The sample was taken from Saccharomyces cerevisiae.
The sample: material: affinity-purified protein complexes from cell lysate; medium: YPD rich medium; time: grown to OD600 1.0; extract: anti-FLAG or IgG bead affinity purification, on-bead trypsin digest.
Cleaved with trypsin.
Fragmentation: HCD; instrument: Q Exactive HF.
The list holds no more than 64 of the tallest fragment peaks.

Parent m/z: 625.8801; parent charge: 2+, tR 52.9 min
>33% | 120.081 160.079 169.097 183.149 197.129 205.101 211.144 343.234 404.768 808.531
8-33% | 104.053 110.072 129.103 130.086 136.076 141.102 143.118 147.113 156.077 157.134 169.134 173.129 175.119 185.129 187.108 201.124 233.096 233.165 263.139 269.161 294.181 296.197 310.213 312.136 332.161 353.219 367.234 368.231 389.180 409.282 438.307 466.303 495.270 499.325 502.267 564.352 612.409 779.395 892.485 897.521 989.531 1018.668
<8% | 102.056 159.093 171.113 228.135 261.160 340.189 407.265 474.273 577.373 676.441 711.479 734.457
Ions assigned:
147.11 y1
343.23 y3
499.33 y5
612.41 y6
711.48 y7
808.53 y8
404.77 y8++
1018.67 y10
233.10 b2
129.10 y1-H2O
130.09 y1-NH3
312.14 b3-H2O
205.10 a2
296.20 internal-VPV
310.21 internal-LPV
353.22 internal-GVPV
367.23 internal-PVIG
407.27 internal-PLPV
466.30 internal-PVIGV
577.37 internal-PLPVIG
104.05 imm. M
Top candidate: MTPLPVIGVPVK - firm
PTMs: none
Theoretical neutral mass: 1249.7468 Da
Mass error: -0.9 ppm
Matched intensity: 36%
Bonds covered: 7 of 11
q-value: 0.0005
Organism: Saccharomyces cerevisiae
Measured neutral mass: 1249.746 Da
Peptide ends: one end was not made by the enzyme
Order not fixed by the main ion series: M1-T2, P3-L4, G8-V9, P10-V11